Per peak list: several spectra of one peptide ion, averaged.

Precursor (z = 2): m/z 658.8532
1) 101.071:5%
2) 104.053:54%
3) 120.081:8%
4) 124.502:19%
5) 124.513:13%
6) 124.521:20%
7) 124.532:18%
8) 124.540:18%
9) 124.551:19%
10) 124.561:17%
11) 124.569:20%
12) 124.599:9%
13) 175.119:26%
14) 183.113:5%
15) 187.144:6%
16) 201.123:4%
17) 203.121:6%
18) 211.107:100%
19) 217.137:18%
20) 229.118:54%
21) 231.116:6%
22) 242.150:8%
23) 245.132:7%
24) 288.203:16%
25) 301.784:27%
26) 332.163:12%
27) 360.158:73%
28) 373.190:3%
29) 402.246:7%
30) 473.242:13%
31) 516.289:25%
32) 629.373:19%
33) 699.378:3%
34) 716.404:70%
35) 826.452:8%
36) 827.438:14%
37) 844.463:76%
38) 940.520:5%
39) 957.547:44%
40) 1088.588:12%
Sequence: [Acetyl]-SVMLQSLNNIR (confidence 99%)
Modified residues: acetylation on the N-terminus
Calculated mass: 1315.6918 Da
Cleavages seen: 9 of 10
Order not shown by the fragments: S1-V2
Marked peaks: 211.107 b2-H2O; 844.463 y7; 360.158 b3; 716.404 y6; 229.118 b2; 104.053 imm(M); 957.547 y8; 175.119 y1; 516.289 y4; 629.373 y5; 217.137 internal-ML-CO; 288.203 y2; 827.438 y7-NH3; 473.242 b4; 1088.588 y9; 332.163 a3; 826.452 y7-H2O; 242.150 internal-LQ; 402.246 y3; 245.132 internal-ML; 231.116 internal-VM; 203.121 internal-VM-CO; 101.071 imm(Q); 940.520 y8-NH3; 201.123 a2; 699.378 y6-NH3; 373.190 internal-MLQ

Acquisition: Material from Escherichia coli was analysed. Fragmentation | HCD.